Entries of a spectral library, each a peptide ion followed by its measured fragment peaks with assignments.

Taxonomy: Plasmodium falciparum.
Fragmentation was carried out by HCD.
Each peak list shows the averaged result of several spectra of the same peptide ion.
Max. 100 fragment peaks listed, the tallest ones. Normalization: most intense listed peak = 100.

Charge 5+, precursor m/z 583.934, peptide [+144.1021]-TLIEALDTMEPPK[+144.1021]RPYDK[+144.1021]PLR
136.076	4	imm(Y)
144.065	2	?
145.109	4	whole tag
157.097	3	?
157.133	3	?
175.119	6	y1
199.071	3	int. DT-H2O
205.101	4	int. TM-CO
217.082	4	int. DT
218.162	4	a1
229.118	3	int. LD
233.095	3	int. TM
246.157	7	b1
291.215	13	?
329.230	8	y4++
330.112	3	?
331.246	2	a2
359.241	18	b2
385.256	2	y3
404.299	13	?
414.506	8	?
414.756	6	?
444.331	13	a3
472.326	24	b3
479.526	2	?
479.777	1	?
499.781	7	?
504.788	6	?
505.039	5	?
516.802	2	y7++
519.987	6	y10+++
529.043	2	?
529.292	2	?
532.327	4	?
533.545	3	?
533.796	3	?
546.334	2	?
546.664	9	?
551.671	8	?
552.005	12	?
552.338	100	y11+++
557.311	2	?
573.374	3	a4
589.016	2	?
589.349	15	?
595.353	7	y12+++
599.365	3	?
601.368	62	b4
638.699	2	?
639.033	14	y13+++
654.396	4	b5-H2O
657.454	26	y4
666.712	3	?
670.403	2	?
672.048	2	?
672.406	48	b5
672.716	22	y14+++
680.346	2	?
705.054	10	?
710.389	2	?
710.724	3	?
711.058	22	y15+++
737.860	2	?
740.949	2	?
742.750	2	?
748.753	3	y16+++
749.958	2	?
755.953	3	?
770.964	2	y10-NH3++
772.766	2	?
779.479	6	y10++
785.490	3	b6
797.987	2	?
818.997	2	y11-H2O++
819.493	6	y11-NH3++
827.003	4	?
827.504	5	?
828.004	38	y11++
883.521	3	y12-H2O++
892.525	4	y12++
900.517	4	b7
958.045	3	y13++
998.554	5	?
1032.596	2	y7
Confidence: 0.99

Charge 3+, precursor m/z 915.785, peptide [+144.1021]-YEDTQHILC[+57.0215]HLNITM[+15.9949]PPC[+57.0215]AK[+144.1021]
110.071	17	imm(H)
127.086	6	?
129.102	5	?
130.050	3	?
136.076	10	imm(Y)
141.102	10	?
145.108	14	whole tag
152.070	3	?
153.065	3	?
156.077	2	?
158.056	40	?
167.081	3	?
169.097	12	?
175.119	5	?
178.133	4	?
183.113	4	?
186.123	5	?
195.076	6	?
197.092	3	?
197.128	8	?
201.123	3	?
211.009	6	?
212.103	18	?
214.118	6	?
229.118	10	?
229.128	9	?
240.097	6	?
251.150	4	int. HI
257.124	15	?
274.189	3	y1-NH3
289.212	5	?
291.215	63	y1
343.161	4	?
362.252	100	y2
386.167	8	?
392.264	5	?
402.247	3	?
404.299	8	?
459.707	14	b6++
477.279	31	?
486.267	7	?
516.248	9	b7++
517.385	3	?
522.283	12	y3
532.273	13	?
552.242	32	b3
572.286	5	?
572.791	9	b8++
590.363	7	?
592.306	19	?
607.305	4	?
619.336	37	y4
625.379	15	?
653.302	7	?
663.343	40	?
707.338	8	?
714.380	8	?
716.389	99	y5
721.333	8	b10++
763.339	7	b5-H2O
778.371	29	?
781.348	21	b5
799.429	8	y6-CH4SO
834.901	18	b12++
845.476	10	?
853.440	4	?
870.468	5	?
871.453	12	?
873.468	13	?
891.452	21	?
894.786	8	?
899.446	14	?
918.405	17	b6
1031.492	6	b7
Confidence: 0.99